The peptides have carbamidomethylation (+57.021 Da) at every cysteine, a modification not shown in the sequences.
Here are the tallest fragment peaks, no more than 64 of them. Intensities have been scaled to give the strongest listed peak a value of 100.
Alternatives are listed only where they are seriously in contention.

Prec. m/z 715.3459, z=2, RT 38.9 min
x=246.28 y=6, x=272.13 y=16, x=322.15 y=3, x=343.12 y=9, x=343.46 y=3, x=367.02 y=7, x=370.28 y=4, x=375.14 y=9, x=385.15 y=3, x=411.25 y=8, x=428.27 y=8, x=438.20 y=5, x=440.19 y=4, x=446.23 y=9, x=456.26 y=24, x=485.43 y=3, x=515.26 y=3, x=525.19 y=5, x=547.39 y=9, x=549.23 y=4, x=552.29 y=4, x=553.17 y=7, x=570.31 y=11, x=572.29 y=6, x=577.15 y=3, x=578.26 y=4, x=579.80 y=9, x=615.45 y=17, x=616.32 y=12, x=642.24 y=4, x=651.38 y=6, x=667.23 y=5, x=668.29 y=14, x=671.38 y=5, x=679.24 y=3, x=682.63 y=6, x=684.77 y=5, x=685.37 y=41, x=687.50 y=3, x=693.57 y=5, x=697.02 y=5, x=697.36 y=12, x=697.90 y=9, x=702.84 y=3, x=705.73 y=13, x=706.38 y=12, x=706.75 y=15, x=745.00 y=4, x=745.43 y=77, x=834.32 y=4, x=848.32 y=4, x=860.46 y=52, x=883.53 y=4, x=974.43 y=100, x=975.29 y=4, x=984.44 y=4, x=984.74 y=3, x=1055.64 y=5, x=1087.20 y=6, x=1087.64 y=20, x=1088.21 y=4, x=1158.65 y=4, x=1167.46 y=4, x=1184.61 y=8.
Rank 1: AEAALNDPTTAEAR
ID confidence: very high, 99%
Modified residues: none | Formula: C58H96N18O24 | Calculated monoisotopic mass: 1428.6845 Da | Precursor error: -5.1 ppm | Explained intensity: 70% | Bonds covered: 10 of 13 | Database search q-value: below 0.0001 | Neutral mass: 1428.677 Da | Stretches of unproven order: A1-E2, P8-T9, A13-R14
Identified fragments: y2 at 246.28, y3 at 375.14, y4 at 446.23, y5 at 547.39, y7 at 745.43, y8 at 860.46, y9 at 974.43, y10 at 1087.64, y11 at 1158.65, y11++ at 579.80, y12++ at 615.45, b3 at 272.13, b4 at 343.12, b5 at 456.26, b6 at 570.31, b7 at 685.37, b9 at 883.53, b10 at 984.44, b11 at 1055.64, b12 at 1184.61, b5-H2O at 438.20, b6-H2O at 552.29, b7-H2O at 667.23, b7-NH3 at 668.29, b12-NH3 at 1167.46, parent-H2O++ at 706.38, y9 isotope at 975.29

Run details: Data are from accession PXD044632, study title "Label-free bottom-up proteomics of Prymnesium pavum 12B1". The material is from Prymnesium parvum. Recorded for this sample: strain: 12B1; material: lyophilized cell pellet; extract: tryptic peptides (urea/SDS lysate). The protease here was trypsin. Acquisition details: instrument Orbitrap Fusion, fragmentation CID. Fragments were measured at unit resolution, so match them within 0.5 m/z.